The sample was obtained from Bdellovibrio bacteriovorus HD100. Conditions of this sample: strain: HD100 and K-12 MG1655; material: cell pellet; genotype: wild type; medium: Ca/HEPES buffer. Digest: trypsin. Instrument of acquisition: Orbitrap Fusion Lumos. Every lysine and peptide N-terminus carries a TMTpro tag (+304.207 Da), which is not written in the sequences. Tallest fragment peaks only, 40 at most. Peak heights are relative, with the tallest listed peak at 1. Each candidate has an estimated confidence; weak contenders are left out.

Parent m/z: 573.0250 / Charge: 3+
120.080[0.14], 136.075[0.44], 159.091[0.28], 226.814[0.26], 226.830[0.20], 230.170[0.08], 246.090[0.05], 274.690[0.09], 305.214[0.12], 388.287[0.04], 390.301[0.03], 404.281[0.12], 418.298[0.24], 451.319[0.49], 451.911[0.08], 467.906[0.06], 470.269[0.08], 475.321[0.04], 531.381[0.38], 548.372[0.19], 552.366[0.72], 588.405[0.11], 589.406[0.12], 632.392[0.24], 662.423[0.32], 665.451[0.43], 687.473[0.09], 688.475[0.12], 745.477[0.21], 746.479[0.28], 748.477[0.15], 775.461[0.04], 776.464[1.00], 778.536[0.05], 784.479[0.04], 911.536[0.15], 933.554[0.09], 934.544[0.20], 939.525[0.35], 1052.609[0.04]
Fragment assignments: 136.075: Imm-Y | 246.090: internal-MN | 305.214: cleaved tag | 390.301: a1 | 418.298: b1 | 451.319: y1 | 531.381: b2 | 552.366: y2 | 662.423: b3 | 665.451: y3 | 776.464: b4 | 778.536: y4 | 911.536: a5 | 939.525: b5 | 1052.609: b6
Suggested sequence: LLMNYLLTK
Confidence: 99%
Monoisotopic mass: 1716.0505 Da; Error: +1.6 ppm; Matched intensity: 59%; Cleavages seen: 8 of 8; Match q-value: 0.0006; Taxon: Bdellovibrio bacteriovorus